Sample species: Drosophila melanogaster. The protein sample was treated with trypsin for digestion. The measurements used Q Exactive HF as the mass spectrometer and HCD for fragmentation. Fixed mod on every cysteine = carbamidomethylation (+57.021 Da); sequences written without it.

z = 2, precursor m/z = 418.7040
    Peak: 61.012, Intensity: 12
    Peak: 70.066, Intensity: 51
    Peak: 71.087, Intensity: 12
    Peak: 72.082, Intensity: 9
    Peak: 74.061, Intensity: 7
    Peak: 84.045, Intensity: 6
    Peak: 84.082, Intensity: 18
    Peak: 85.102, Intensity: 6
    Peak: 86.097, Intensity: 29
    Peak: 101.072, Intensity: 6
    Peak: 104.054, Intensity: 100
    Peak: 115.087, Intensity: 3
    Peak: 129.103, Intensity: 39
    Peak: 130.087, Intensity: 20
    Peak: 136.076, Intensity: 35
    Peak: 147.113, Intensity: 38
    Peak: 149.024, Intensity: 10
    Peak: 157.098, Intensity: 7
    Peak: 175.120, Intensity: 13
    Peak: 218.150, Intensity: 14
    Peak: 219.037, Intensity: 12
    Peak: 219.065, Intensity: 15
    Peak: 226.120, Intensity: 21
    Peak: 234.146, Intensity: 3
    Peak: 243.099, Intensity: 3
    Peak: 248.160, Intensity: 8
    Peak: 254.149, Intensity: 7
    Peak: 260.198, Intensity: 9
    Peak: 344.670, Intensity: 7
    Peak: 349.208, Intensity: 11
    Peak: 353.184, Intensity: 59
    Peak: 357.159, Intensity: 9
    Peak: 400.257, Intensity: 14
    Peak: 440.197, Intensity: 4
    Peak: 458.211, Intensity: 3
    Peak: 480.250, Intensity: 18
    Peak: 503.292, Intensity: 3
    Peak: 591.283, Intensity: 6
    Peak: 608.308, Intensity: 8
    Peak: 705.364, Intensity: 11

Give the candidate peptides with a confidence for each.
{"MPQMTTK": "99%"}

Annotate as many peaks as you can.
y1 +K = 147.113 | y2 +T = 248.160 | y3 +T = 349.208 | y4 +M = 480.250 | y5 +Q = 608.308 | y6 +P = 705.364 | y6++ = 353.184 | b3 +MPQ = 357.159 | y1-H2O = 129.103 | y1-NH3 = 130.087 | y5-NH3 = 591.283 | y6-NH3++ = 344.670 | int(PQ) = 226.120 | int(PQMT) = 458.211 | imm. P = 70.066 | imm. T = 74.061 | imm. Q-NH3 = 84.045 | imm. K-NH3 = 84.082 | imm. Q = 101.072 | imm. M = 104.054

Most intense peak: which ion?
The ion observed at m/z 104.054 is imm. M. It represents the immonium ion of methionine.

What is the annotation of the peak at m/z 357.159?
The ion at m/z 357.159 is b3, corresponding to the first 3 residues (MPQ), charge 1+.

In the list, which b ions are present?
b3.